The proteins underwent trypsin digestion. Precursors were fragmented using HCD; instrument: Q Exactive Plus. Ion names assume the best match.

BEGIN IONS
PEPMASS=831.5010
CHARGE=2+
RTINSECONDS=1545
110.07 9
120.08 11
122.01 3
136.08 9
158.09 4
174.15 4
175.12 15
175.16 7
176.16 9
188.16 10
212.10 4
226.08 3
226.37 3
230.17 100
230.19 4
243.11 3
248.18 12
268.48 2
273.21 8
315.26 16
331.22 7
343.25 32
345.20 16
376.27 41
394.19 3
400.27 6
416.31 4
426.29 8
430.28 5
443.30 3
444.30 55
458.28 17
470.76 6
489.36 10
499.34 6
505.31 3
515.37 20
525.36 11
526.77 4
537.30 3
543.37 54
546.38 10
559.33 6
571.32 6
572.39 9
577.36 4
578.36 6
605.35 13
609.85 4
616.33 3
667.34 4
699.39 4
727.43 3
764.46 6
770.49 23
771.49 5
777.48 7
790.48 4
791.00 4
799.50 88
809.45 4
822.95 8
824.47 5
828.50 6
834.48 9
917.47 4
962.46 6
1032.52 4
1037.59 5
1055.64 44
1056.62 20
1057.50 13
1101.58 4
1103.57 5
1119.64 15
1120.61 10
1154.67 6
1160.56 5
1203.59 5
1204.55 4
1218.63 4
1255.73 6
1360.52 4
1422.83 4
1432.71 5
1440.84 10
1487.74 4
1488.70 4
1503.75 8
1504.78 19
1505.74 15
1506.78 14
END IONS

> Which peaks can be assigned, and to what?
376.27 -> y1 +K[+229.1629], 489.36 -> y2 +L, 834.48 -> y5 +PTM[+15.9949], 609.85 -> y9^2+, 343.25 -> b1 +[+229.1629]-L, 444.30 -> b2 +T, 543.37 -> b3 +V, 828.50 -> b6 +PST, 572.39 -> y3-64, 770.49 -> y5-64, 1255.73 -> y10-64, 426.29 -> b2-18, 525.36 -> b3-18, 315.26 -> a1, 416.31 -> a2, 515.37 -> a3, 799.50 -> prec-64^2+, 230.17 -> tag ion

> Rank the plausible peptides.
[+229.1629]-LTVPSTPTM[+15.9949]LK[+229.1629]
Estimated confidence: near certain